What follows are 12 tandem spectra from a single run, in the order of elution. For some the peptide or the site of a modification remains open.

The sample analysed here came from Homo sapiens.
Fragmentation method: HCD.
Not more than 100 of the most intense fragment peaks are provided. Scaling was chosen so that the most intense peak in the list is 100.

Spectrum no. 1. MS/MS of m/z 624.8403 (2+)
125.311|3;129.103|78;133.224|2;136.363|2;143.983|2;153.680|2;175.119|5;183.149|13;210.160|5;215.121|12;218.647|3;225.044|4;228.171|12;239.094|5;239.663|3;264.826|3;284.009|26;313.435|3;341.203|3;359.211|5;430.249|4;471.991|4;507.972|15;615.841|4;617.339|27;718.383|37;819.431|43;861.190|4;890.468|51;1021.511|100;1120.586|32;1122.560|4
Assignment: KVMATTGGTNLR - 0.99
Calculated mass: 1247.6656 Da
Backbone bonds with an ion: 7 of 11
Source protein: Probable ATP-dependent RNA helicase DDX6 (DDX6, P26196)
Location: 195-206
Organism: Homo sapiens
Observed mass: 1247.666 Da
Order not shown by the fragments: G7-L11
Fragment matches:
m/z 175.119: y(1)
m/z 617.339: y(6)
m/z 718.383: y(7)
m/z 819.431: y(8)
m/z 890.468: y(9)
m/z 1021.511: y(10)
m/z 1120.586: y(11)
m/z 228.171: b(2)
m/z 359.211: b(3)
m/z 430.249: b(4)
m/z 210.160: b(2)-H2O
m/z 341.203: b(3)-H2O

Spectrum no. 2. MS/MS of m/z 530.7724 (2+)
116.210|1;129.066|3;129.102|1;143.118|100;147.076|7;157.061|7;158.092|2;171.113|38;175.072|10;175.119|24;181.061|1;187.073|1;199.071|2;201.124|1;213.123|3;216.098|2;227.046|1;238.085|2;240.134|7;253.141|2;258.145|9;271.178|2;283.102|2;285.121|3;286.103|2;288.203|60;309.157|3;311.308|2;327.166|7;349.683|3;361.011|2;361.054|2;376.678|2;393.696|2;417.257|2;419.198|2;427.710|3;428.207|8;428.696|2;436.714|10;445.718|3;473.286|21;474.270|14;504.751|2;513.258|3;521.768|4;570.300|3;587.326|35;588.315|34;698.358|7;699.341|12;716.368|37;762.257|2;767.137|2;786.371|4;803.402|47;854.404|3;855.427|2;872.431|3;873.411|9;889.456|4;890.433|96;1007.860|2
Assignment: GLSSQN[+0.9840]GQLR - 0.65; alternatively GLSSQNGQ[+0.9840]LR - 0.20; alternatively GLSSQ[+0.9840]NGQLR - 0.15
Source protein: Probable ATP-dependent RNA helicase DDX6 (DDX6, P26196)
Location: 13-22
Organism: Homo sapiens
Observed mass: 1059.530 Da
Fragment matches under the best match:
m/z 175.119: y(1)
m/z 288.203: y(2)
m/z 473.286: y(4)
m/z 588.315: y(5)
m/z 716.368: y(6)
m/z 803.402: y(7)
m/z 890.433: y(8)
m/z 445.718: y(8)²⁺
m/z 171.113: b(2)
m/z 258.145: b(3)
m/z 158.092: y(1)-NH3
m/z 271.178: y(2)-NH3
m/z 699.341: y(6)-NH3
m/z 786.371: y(7)-NH3
m/z 872.431: y(8)-H2O
m/z 873.411: y(8)-NH3
m/z 436.714: y(8)-H2O²⁺
m/z 240.134: b(3)-H2O
m/z 327.166: b(4)-H2O
m/z 143.118: a(2)
m/z 521.768: parent-H2O²⁺
m/z 147.076: internal SS-CO
m/z 157.061: internal SS-H2O
m/z 175.072: internal SS
m/z 201.124: internal LS
m/z 216.098: internal SQ

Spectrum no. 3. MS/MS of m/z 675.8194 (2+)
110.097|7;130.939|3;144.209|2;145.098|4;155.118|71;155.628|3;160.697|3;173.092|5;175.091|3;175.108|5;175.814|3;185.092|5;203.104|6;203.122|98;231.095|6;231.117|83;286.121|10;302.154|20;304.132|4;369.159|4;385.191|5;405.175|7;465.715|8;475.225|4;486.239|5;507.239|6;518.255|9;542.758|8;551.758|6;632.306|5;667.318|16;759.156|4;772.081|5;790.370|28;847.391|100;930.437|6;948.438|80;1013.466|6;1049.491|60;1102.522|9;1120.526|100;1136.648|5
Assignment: VMATTGGTNLRDD - 0.99
Calculated mass: 1349.6245 Da
Backbone bonds with an ion: 8 of 12
Source protein: Probable ATP-dependent RNA helicase DDX6 (DDX6, P26196)
Location: 196-208
Organism: Homo sapiens
Observed mass: 1349.624 Da
Order not shown by the fragments: V1-M2, G7-T8, R11-D13
Fragment matches:
m/z 405.175: y(3)
m/z 518.255: y(4)
m/z 632.306: y(5)
m/z 790.370: y(7)
m/z 847.391: y(8)
m/z 948.438: y(9)
m/z 1049.491: y(10)
m/z 1120.526: y(11)
m/z 231.117: b(2)
m/z 302.154: b(3)
m/z 930.437: y(9)-H2O
m/z 465.715: y(9)-H2O²⁺
m/z 1102.522: y(11)-H2O
m/z 551.758: y(11)-H2O²⁺
m/z 385.191: b(4)-H2O
m/z 486.239: b(5)-H2O
m/z 203.122: a(2)
m/z 145.098: internal AT-CO
m/z 173.092: internal AT
m/z 175.108: internal TT-CO
m/z 185.092: internal TT-H2O
m/z 203.104: internal TT
m/z 286.121: internal MAT-H2O
m/z 304.132: internal MAT

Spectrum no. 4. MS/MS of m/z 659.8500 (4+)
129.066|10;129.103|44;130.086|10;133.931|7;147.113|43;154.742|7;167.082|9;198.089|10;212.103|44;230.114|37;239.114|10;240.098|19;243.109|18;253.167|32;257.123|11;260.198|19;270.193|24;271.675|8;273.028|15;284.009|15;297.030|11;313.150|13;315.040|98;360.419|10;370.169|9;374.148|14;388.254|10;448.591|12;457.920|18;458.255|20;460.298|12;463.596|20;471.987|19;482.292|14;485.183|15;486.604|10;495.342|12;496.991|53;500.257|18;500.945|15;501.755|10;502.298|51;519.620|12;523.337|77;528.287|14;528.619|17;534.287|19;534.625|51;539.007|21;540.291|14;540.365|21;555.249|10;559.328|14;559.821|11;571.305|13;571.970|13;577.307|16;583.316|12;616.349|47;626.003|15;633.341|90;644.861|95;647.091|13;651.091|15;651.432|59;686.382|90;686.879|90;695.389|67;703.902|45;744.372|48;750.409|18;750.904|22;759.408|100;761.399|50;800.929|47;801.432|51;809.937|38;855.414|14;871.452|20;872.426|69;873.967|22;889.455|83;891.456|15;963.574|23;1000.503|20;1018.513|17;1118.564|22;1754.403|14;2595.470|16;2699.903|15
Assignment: LRGPVKPTGGPGGGGTQTQQQMNQLK with an M+1 precursor - 0.90
Calculated mass: 2634.3660 Da
Backbone bonds with an ion: 17 of 25
Source protein: Probable ATP-dependent RNA helicase DDX6 (DDX6, P26196)
Location: 21-46
Organism: Homo sapiens
Observed mass: 2635.371 Da (M+1 peak)
Order not shown by the fragments: L1-R2, G3-V5, P7-G10, P11-G12
Fragment matches:
m/z 147.113: y(1)
m/z 260.198: y(2)
m/z 388.254: y(3)
m/z 502.298: y(4)
m/z 633.341: y(5)
m/z 761.399: y(6)
m/z 889.455: y(7)
m/z 1118.564: y(9)
m/z 270.193: b(2)
m/z 523.337: b(5)
m/z 651.432: b(6)
m/z 963.574: b(10)
m/z 482.292: b(10)²⁺
m/z 559.328: b(12)²⁺
m/z 616.349: b(14)²⁺
m/z 644.861: b(15)²⁺
m/z 695.389: b(16)²⁺
m/z 759.408: b(17)²⁺
m/z 809.937: b(18)²⁺
m/z 540.291: b(18)³⁺
m/z 873.967: b(19)²⁺
m/z 129.103: y(1)-H2O
m/z 130.086: y(1)-NH3
m/z 744.372: y(6)-NH3
m/z 872.426: y(7)-NH3
m/z 253.167: b(2)-NH3
m/z 686.382: b(16)-H2O²⁺
m/z 750.409: b(17)-H2O²⁺
m/z 750.904: b(17)-NH3²⁺
m/z 800.929: b(18)-H2O²⁺
m/z 801.432: b(18)-NH3²⁺
m/z 495.342: a(5)
m/z 212.103: internal GGP
m/z 230.114: internal TQ
m/z 243.109: internal NQ
m/z 257.123: internal QQ
m/z 313.150: internal PTGG
m/z 374.148: internal QMN
m/z 686.879: b(16)-H2O²⁺ isotope

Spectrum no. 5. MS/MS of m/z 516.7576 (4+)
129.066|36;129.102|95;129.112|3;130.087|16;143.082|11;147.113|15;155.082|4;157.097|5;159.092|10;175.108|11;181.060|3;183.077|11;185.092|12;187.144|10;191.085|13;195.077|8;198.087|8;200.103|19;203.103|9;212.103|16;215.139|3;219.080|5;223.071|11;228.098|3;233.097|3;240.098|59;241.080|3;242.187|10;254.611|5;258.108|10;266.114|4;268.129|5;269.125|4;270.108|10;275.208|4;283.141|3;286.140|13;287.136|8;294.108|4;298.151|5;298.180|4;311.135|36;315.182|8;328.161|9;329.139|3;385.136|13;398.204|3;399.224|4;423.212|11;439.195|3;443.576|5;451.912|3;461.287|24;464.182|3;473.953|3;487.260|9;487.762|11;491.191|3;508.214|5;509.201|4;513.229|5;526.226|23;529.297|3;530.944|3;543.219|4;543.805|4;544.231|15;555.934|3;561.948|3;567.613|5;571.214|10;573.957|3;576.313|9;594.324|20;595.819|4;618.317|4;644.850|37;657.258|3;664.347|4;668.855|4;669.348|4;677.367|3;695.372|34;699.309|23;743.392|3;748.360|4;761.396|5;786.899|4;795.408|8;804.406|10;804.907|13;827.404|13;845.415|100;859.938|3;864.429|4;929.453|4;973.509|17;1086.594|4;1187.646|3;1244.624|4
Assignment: Q[+0.9840]QAQSMTTTIKPGDDWKK - 0.70; alternatively QQ[+0.9840]AQSMTTTIKPGDDWKK - 0.25
Source protein: Probable ATP-dependent RNA helicase DDX6 (DDX6, P26196)
Location: 57-74
Organism: Homo sapiens
Observed mass: 2063.001 Da
Fragment matches under the best match:
m/z 147.113: y(1)
m/z 275.208: y(2)
m/z 461.287: y(3)
m/z 576.313: y(4)
m/z 748.360: y(6)
m/z 845.415: y(7)
m/z 423.212: y(7)²⁺
m/z 973.509: y(8)
m/z 487.260: y(8)²⁺
m/z 1086.594: y(9)
m/z 543.805: y(9)²⁺
m/z 1187.646: y(10)
m/z 594.324: y(10)²⁺
m/z 644.850: y(11)²⁺
m/z 695.372: y(12)²⁺
m/z 804.406: y(14)²⁺
m/z 258.108: b(2)
m/z 544.231: b(5)
m/z 129.102: y(1)-H2O
m/z 130.087: y(1)-NH3
m/z 827.404: y(7)-H2O
m/z 795.408: y(14)-H2O²⁺
m/z 240.098: b(2)-H2O
m/z 241.080: b(2)-NH3
m/z 311.135: b(3)-H2O
m/z 439.195: b(4)-H2O
m/z 526.226: b(5)-H2O
m/z 155.082: internal PG
m/z 175.108: internal TT-CO
m/z 185.092: internal TT-H2O
m/z 187.144: internal TI-CO
m/z 191.085: internal SM-CO
m/z 200.103: internal QA
m/z 203.103: internal TT
m/z 215.139: internal TI
m/z 219.080: internal SM
m/z 233.097: internal MT
m/z 242.187: internal IK
m/z 269.125: internal AQS-H2O
m/z 270.108: internal PGD
m/z 287.136: internal AQS
m/z 315.182: internal WK
m/z 328.161: internal QAQ
m/z 385.136: internal PGDD
m/z 398.204: internal KPGD
m/z 571.214: internal PGDDW
m/z 699.309: internal PGDDWK
m/z 159.092: immonium W
m/z 487.762: y(8)²⁺ isotope
m/z 804.907: y(14)²⁺ isotope

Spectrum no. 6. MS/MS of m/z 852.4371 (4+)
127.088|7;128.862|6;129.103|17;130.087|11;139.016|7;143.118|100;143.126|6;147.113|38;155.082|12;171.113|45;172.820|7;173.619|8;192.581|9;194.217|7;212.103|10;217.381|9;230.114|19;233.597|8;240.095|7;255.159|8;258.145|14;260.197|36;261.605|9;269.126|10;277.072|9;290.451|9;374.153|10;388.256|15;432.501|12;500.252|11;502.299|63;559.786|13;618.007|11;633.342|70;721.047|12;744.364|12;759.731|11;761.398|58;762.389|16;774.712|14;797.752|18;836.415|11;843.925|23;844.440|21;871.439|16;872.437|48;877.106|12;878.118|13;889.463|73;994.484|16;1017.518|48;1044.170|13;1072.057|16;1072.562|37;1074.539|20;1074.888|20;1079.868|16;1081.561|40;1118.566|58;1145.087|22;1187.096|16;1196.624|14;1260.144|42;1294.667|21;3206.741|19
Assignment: GLSSQNGQLRGPVKPTGGPGGGGTQTQQQMNQLK - 0.90
Calculated mass: 3405.7171 Da
Backbone bonds with an ion: 12 of 33
Source protein: Probable ATP-dependent RNA helicase DDX6 (DDX6, P26196)
Location: 13-46
Organism: Homo sapiens
Observed mass: 3405.719 Da
Order not shown by the fragments: G1-L2, S4-T24
Fragment matches:
m/z 147.113: y(1)
m/z 260.197: y(2)
m/z 388.256: y(3)
m/z 502.299: y(4)
m/z 633.342: y(5)
m/z 761.398: y(6)
m/z 889.463: y(7)
m/z 1017.518: y(8)
m/z 1118.566: y(9)
m/z 559.786: y(9)²⁺
m/z 171.113: b(2)
m/z 258.145: b(3)
m/z 721.047: b(24)³⁺
m/z 1145.087: b(25)²⁺
m/z 129.103: y(1)-H2O
m/z 130.087: y(1)-NH3
m/z 744.364: y(6)-NH3
m/z 872.437: y(7)-NH3
m/z 1072.057: b(24)-H2O²⁺
m/z 1187.096: b(26)-NH3²⁺
m/z 143.118: a(2)
m/z 127.088: internal GP-CO
m/z 155.082: internal GP
m/z 212.103: internal GGP
m/z 230.114: internal TQ
m/z 269.126: internal GGPG
m/z 1072.562: b(24)-H2O²⁺ isotope

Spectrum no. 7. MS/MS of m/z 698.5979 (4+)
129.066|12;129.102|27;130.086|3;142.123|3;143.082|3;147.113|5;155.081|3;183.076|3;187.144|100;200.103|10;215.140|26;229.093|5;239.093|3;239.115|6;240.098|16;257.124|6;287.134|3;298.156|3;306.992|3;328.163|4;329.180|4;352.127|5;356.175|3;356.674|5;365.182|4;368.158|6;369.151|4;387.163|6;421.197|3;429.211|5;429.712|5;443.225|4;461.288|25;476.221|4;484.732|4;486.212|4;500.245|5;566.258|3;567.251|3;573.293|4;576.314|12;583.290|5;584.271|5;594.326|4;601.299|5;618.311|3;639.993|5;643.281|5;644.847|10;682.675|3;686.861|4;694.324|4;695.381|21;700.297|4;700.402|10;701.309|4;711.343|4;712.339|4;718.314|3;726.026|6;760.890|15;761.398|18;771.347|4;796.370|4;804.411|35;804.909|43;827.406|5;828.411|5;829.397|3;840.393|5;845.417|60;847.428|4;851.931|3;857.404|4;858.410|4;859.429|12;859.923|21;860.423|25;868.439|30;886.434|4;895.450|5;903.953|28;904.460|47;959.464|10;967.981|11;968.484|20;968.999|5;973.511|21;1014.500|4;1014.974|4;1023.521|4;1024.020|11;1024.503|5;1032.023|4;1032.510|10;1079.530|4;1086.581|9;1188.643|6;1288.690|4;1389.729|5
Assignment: TINNGTQQQAQSMTTTIKPGDDWKK - 0.99
Calculated mass: 2790.3607 Da
Backbone bonds with an ion: 20 of 24
Source protein: Probable ATP-dependent RNA helicase DDX6 (DDX6, P26196)
Location: 50-74
Organism: Homo sapiens
Observed mass: 2790.362 Da
Order not shown by the fragments: T1-I2, P19-D21, W23-K24
Fragment matches:
m/z 147.113: y(1)
m/z 461.288: y(3)
m/z 576.314: y(4)
m/z 845.417: y(7)
m/z 973.511: y(8)
m/z 1086.581: y(9)
m/z 594.326: y(10)²⁺
m/z 1288.690: y(11)
m/z 644.847: y(11)²⁺
m/z 1389.729: y(12)
m/z 695.381: y(12)²⁺
m/z 760.890: y(13)²⁺
m/z 804.411: y(14)²⁺
m/z 868.439: y(15)²⁺
m/z 903.953: y(16)²⁺
m/z 967.981: y(17)²⁺
m/z 1032.023: y(18)²⁺
m/z 215.140: b(2)
m/z 329.180: b(3)
m/z 443.225: b(4)
m/z 500.245: b(5)
m/z 601.299: b(6)
m/z 857.404: b(8)
m/z 129.102: y(1)-H2O
m/z 130.086: y(1)-NH3
m/z 827.406: y(7)-H2O
m/z 686.861: y(12)-NH3²⁺
m/z 859.429: y(15)-H2O²⁺
m/z 859.923: y(15)-NH3²⁺
m/z 895.450: y(16)-NH3²⁺
m/z 959.464: y(17)-NH3²⁺
m/z 1023.521: y(18)-NH3²⁺
m/z 583.290: b(6)-H2O
m/z 584.271: b(6)-NH3
m/z 711.343: b(7)-H2O
m/z 712.339: b(7)-NH3
m/z 840.393: b(8)-NH3
m/z 187.144: a(2)
m/z 155.081: internal PG
m/z 200.103: internal QA
m/z 229.093: internal NN
m/z 257.124: internal QQ
m/z 287.134: internal GTQ
m/z 328.163: internal QQA
m/z 387.163: internal NNGT
m/z 761.398: y(13)²⁺ isotope
m/z 804.909: y(14)²⁺ isotope
m/z 858.410: b(8) isotope
m/z 860.423: y(15)-NH3²⁺ isotope
m/z 904.460: y(16)²⁺ isotope
m/z 968.484: y(17)²⁺ isotope

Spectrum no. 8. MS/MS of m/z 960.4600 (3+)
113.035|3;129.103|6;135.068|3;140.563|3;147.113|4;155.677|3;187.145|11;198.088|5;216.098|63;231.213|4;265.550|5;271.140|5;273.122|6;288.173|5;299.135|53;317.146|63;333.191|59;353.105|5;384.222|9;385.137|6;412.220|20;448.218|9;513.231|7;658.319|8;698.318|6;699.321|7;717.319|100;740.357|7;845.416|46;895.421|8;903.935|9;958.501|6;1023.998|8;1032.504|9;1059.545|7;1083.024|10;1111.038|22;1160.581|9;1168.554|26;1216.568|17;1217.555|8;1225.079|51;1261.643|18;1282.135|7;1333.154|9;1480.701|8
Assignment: TNTINNGTQQQAQSMTTTIKPGDDWK with an M+1 precursor - 0.85
Calculated mass: 2877.3563 Da
Backbone bonds with an ion: 15 of 25
Source protein: Probable ATP-dependent RNA helicase DDX6 (DDX6, P26196)
Location: 48-73
Organism: Homo sapiens
Observed mass: 2878.358 Da (M+1 peak)
Order not shown by the fragments: T1-N2, G7-Q10, Q11-Q13, S14-M15, P21-D23
Fragment matches:
m/z 147.113: y(1)
m/z 333.191: y(2)
m/z 448.218: y(3)
m/z 717.319: y(6)
m/z 845.416: y(7)
m/z 958.501: y(8)
m/z 1059.545: y(9)
m/z 1160.581: y(10)
m/z 1261.643: y(11)
m/z 740.357: y(13)²⁺
m/z 903.935: y(16)²⁺
m/z 1111.038: y(20)²⁺
m/z 1225.079: y(22)²⁺
m/z 216.098: b(2)
m/z 317.146: b(3)
m/z 658.319: b(6)
m/z 129.103: y(1)-H2O
m/z 273.122: y(4)-H2O²⁺
m/z 699.321: y(6)-H2O
m/z 895.421: y(16)-NH3²⁺
m/z 1216.568: y(22)-NH3²⁺
m/z 198.088: b(2)-H2O
m/z 299.135: b(3)-H2O
m/z 412.220: b(4)-H2O
m/z 698.318: b(7)-NH3
m/z 385.137: internal PGDD

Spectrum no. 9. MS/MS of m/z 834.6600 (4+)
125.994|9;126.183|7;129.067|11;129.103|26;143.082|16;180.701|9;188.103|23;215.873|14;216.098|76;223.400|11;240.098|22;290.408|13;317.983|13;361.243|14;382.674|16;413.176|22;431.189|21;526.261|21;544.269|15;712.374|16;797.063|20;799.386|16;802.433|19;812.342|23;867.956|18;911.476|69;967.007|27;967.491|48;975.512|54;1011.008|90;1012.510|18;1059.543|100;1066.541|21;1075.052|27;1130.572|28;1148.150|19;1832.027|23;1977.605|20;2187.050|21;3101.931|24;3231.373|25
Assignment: NTNTINN[+0.9840]GTQQQAQSMTTTIKPGDDWKKTL - 0.60; alternatively NTNTINNGTQ[+0.9840]QQAQSMTTTIKPGDDWKKTL - 0.10; alternatively NTNTINNGTQQ[+0.9840]QAQSMTTTIKPGDDWKKTL - 0.10; alternatively NTNTIN[+0.9840]NGTQQQAQSMTTTIKPGDDWKKTL - 0.05
Source protein: Probable ATP-dependent RNA helicase DDX6 (DDX6, P26196)
Location: 47-76
Organism: Homo sapiens
Observed mass: 3334.611 Da
Fragment matches under the best match:
m/z 361.243: y(3)
m/z 1059.543: y(9)
m/z 802.433: y(14)²⁺
m/z 867.956: y(15)²⁺
m/z 911.476: y(16)²⁺
m/z 975.512: y(17)²⁺
m/z 1011.008: y(18)²⁺
m/z 1075.052: y(19)²⁺
m/z 216.098: b(2)
m/z 431.189: b(4)
m/z 544.269: b(5)
m/z 967.007: y(17)-NH3²⁺
m/z 1066.541: y(19)-NH3²⁺
m/z 1130.572: y(20)-NH3²⁺
m/z 413.176: b(4)-H2O
m/z 526.261: b(5)-H2O
m/z 812.342: b(8)-H2O
m/z 188.103: a(2)

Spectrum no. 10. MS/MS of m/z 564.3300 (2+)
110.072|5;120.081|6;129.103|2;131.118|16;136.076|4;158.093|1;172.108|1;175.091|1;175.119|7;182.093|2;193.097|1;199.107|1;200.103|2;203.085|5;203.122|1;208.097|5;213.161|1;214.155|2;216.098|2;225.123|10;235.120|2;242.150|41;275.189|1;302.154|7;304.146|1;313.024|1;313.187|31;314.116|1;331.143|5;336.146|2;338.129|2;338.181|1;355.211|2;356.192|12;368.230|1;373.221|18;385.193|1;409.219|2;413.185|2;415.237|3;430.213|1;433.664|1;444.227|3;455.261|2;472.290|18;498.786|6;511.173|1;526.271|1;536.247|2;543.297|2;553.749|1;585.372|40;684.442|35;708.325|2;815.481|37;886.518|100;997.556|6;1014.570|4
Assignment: IQAMVIVPTR - 0.90
Calculated mass: 1126.6533 Da
Backbone bonds with an ion: 8 of 9
Source protein: Probable ATP-dependent RNA helicase DDX6 (DDX6, P26196)
Location: 165-174
Organism: Homo sapiens
Observed mass: 1126.645 Da
Order not shown by the fragments: P8-T9
Fragment matches:
m/z 175.119: y(1)
m/z 373.221: y(3)
m/z 472.290: y(4)
m/z 585.372: y(5)
m/z 684.442: y(6)
m/z 815.481: y(7)
m/z 886.518: y(8)
m/z 1014.570: y(9)
m/z 242.150: b(2)
m/z 313.187: b(3)
m/z 444.227: b(4)
m/z 543.297: b(5)
m/z 158.093: y(1)-NH3
m/z 355.211: y(3)-H2O
m/z 356.192: y(3)-NH3
m/z 455.261: y(4)-NH3
m/z 997.556: y(9)-NH3
m/z 498.786: y(9)-H2O²⁺
m/z 225.123: b(2)-NH3
m/z 526.271: b(5)-NH3
m/z 214.155: a(2)
m/z 172.108: internal QA-CO
m/z 175.091: internal AM-CO
m/z 199.107: internal PT
m/z 200.103: internal QA
m/z 203.085: internal AM
m/z 213.161: internal VI
m/z 302.154: internal AMV
m/z 331.143: internal QAM
m/z 415.237: internal AMVI
m/z 430.213: internal QAMV

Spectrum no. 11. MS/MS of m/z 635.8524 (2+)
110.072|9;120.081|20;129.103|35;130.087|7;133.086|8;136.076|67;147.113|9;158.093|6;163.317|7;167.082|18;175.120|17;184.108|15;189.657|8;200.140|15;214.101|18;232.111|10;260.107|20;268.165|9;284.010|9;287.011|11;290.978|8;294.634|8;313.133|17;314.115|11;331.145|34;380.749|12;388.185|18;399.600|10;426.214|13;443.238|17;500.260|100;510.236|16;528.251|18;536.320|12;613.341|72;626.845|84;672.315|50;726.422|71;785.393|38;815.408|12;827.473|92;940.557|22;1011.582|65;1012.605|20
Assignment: QMALTLLGGPNR - 0.99
Calculated mass: 1269.6863 Da
Backbone bonds with an ion: 8 of 11
Source protein: Enhancer of mRNA-decapping protein 3 (EDC3, Q96F86)
Location: 314-325
Organism: Homo sapiens
Observed mass: 1269.690 Da
Order not shown by the fragments: Q1-M2, G9-N11
Fragment matches:
m/z 175.120: y(1)
m/z 443.238: y(4)
m/z 500.260: y(5)
m/z 613.341: y(6)
m/z 726.422: y(7)
m/z 827.473: y(8)
m/z 940.557: y(9)
m/z 1011.582: y(10)
m/z 260.107: b(2)
m/z 331.145: b(3)
m/z 158.093: y(1)-NH3
m/z 313.133: b(3)-H2O
m/z 314.115: b(3)-NH3
m/z 426.214: b(4)-H2O
m/z 528.251: b(5)-NH3
m/z 232.111: a(2)
m/z 626.845: parent-H2O²⁺

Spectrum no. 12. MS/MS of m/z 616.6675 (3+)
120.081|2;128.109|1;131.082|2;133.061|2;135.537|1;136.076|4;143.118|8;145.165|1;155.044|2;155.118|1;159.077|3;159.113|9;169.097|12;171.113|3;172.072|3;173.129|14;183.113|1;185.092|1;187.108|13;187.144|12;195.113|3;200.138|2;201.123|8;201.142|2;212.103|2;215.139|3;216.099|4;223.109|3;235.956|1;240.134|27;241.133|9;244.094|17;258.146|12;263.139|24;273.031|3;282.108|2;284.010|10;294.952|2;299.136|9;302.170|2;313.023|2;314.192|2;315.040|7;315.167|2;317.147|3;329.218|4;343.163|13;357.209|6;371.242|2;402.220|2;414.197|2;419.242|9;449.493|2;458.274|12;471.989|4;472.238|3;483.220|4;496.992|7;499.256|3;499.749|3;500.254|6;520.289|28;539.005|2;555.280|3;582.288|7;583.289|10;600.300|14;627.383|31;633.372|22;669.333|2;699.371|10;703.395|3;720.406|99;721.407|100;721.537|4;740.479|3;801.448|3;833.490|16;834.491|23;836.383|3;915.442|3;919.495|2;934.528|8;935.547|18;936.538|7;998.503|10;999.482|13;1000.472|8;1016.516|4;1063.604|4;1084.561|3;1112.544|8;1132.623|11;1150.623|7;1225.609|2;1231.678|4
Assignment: VSAVDQVSQTISLTRPF - 0.99
Calculated mass: 1846.9789 Da
Backbone bonds with an ion: 13 of 16
Source protein: Enhancer of mRNA-decapping protein 3 (EDC3, Q96F86)
Location: 25-41
Organism: Homo sapiens
Observed mass: 1846.981 Da
Order not shown by the fragments: V1-S2, S8-Q9, P16-F17
Fragment matches:
m/z 263.139: y(2)
m/z 419.242: y(3)
m/z 520.289: y(4)
m/z 633.372: y(5)
m/z 720.406: y(6)
m/z 833.490: y(7)
m/z 934.528: y(8)
m/z 187.108: b(2)
m/z 258.146: b(3)
m/z 357.209: b(4)
m/z 472.238: b(5)
m/z 600.300: b(6)
m/z 699.371: b(7)
m/z 1231.678: y(11)-NH3
m/z 169.097: b(2)-H2O
m/z 240.134: b(3)-H2O
m/z 582.288: b(6)-H2O
m/z 159.113: a(2)
m/z 329.218: a(4)
m/z 299.136: internal SQT-H2O
m/z 302.170: internal TIS
m/z 315.167: internal QVS
m/z 317.147: internal SQT
m/z 343.163: internal VDQ
m/z 371.242: internal LTR
m/z 414.197: internal AVDQ
m/z 458.274: internal SLTR
m/z 120.081: immonium F